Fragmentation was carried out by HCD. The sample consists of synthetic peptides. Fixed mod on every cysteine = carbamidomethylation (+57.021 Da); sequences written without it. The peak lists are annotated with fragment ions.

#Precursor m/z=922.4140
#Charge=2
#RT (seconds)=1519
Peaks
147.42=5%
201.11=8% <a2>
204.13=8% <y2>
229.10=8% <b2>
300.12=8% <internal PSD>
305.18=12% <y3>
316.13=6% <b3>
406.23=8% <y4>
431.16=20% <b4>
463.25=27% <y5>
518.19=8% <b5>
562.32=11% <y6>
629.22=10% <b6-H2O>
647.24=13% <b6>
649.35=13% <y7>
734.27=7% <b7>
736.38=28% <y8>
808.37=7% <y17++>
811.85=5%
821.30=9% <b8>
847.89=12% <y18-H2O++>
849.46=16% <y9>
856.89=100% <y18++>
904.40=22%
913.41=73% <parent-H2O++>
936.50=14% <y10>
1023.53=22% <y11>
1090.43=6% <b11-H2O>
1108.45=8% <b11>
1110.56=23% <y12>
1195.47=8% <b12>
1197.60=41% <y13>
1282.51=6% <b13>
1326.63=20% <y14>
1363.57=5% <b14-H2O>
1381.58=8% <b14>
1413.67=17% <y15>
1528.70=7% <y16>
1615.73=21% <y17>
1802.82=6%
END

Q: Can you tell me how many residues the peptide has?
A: Residues: 19.

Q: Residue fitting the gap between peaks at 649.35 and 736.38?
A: It works out to 87.03, which fits serine (S) (residue mass 87.03).

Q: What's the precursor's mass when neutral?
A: The neutral mass is 1842.813 Da, from (m/z − 1.00728) × 2.

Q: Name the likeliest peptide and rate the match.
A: MPSDSESSSSLSSVGTTGK
Estimated confidence: confident

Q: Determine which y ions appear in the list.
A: y2, y3, y4, y5, y6, y7, y8, y9, y10, y11, y12, y13, y14, y15, y16, y17 and y18.

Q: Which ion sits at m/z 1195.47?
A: m/z 1195.47 represents b12, namely the first 12 residues (MPSDSESSSSLS), charge 1+.

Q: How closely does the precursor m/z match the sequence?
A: The calculated value is m/z 922.4149, and the resulting error is -1.0 ppm.

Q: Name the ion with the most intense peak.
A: It is y18++ at m/z 856.89: the last 18 residues (PSDSESSSSLSSVGTTGK), charge 2+.